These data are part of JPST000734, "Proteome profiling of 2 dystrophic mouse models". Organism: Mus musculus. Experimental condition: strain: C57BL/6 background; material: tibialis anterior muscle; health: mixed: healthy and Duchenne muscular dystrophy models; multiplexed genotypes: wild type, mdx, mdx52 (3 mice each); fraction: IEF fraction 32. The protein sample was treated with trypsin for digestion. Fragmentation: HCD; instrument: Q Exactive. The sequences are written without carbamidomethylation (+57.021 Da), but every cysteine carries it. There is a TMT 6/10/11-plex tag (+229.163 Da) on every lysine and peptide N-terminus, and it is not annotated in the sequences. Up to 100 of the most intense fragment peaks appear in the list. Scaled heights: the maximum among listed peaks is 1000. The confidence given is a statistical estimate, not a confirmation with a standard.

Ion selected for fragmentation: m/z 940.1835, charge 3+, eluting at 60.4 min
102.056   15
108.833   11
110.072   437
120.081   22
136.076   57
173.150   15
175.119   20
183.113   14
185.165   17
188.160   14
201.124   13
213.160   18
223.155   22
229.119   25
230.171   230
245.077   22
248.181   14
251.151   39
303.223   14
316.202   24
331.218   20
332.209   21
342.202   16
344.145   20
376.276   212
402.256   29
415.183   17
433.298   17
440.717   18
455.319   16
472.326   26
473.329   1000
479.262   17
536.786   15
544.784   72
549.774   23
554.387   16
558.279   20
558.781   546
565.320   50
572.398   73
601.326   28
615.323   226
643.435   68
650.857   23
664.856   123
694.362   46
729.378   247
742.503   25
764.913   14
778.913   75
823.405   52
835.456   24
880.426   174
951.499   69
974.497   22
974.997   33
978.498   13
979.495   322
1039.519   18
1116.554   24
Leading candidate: TAYEEGVHLVEVLYDEVAVPK
Estimated confidence: 0.99
PTMs: only the fixed ones
Precursor mass error: +2.9 ppm
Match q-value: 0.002
Termini: one end was not made by the enzyme
Residues the ladder does not order: Y14-D15
Peaks accounted for:
473.329 → y2
558.781 → b8^2
110.072 → H immonium
979.495 → b7
729.378 → b11^2
230.171 → intact tag
615.323 → b9^2
376.276 → y1
880.426 → b6
664.856 → b10^2
778.913 → b12^2
572.398 → y3
951.499 → a7
643.435 → y4
136.076 → Y immonium
823.405 → b5
565.320 → b3
694.362 → b4
251.151 → internal HL
974.997 → b15^2 M+1
402.256 → b2
742.503 → y5
229.119 → internal VE
835.456 → b13^2
1116.554 → b8
549.774 → b8-H2O^2
223.155 → internal HL-CO
974.497 → b15^2
245.077 → internal DE
331.218 → b1
344.145 → internal DEV
213.160 → internal LV
479.262 → internal HLVE
185.165 → internal LV-CO
415.183 → internal EEGV
554.387 → y3-H2O
342.202 → internal LVE
455.319 → y2-H2O
102.056 → E immonium
303.223 → a1
201.124 → internal VE-CO